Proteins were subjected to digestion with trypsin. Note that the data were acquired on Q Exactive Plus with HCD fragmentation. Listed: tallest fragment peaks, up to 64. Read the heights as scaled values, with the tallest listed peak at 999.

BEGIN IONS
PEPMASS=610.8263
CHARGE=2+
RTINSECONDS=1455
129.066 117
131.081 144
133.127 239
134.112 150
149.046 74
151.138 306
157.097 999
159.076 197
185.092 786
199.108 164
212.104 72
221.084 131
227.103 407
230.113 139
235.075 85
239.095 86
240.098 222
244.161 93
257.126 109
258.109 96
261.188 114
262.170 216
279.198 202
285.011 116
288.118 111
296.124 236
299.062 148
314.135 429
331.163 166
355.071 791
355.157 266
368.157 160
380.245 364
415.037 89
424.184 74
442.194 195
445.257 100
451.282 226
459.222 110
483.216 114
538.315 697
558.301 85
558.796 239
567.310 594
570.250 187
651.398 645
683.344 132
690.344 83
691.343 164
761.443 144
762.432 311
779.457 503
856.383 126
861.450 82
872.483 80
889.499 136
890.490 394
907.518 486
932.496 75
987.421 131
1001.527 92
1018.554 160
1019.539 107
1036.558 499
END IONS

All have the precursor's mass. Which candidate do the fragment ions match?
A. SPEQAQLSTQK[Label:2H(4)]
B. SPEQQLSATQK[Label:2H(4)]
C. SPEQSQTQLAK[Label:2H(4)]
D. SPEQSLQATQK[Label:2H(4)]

It's B: SPEQQLSATQK[Label:2H(4)]. Counting the matched b and y ions gives 10 for A, 15 for B, 8 for C and 11 for D.

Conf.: confident, 99%
Labelled peaks:
y1 151.138
y2 279.198
y3 380.245
y4 451.282
y5 538.315
y6 651.398
y7 779.457
y8 907.518
y9 1036.558
y10++ 567.310
b2 185.092
b3 314.135
b4 442.194
b5 570.250
b6 683.344
y1-H2O 133.127
y1-NH3 134.112
y2-H2O 261.188
y2-NH3 262.170
y7-H2O 761.443
y7-NH3 762.432
y8-H2O 889.499
y8-NH3 890.490
y8-H2O++ 445.257
y9-H2O 1018.554
y9-NH3 1019.539
y10-H2O++ 558.301
y10-NH3++ 558.796
b3-H2O 296.124
b4-H2O 424.184
a2 157.097
int. SA-CO 131.081
int. SA 159.076
int. PE-CO 199.108
int. TQ-H2O 212.104
int. PE 227.103
int. TQ 230.113
int. EQ-H2O 240.098
int. QQ 257.126
int. EQ 258.109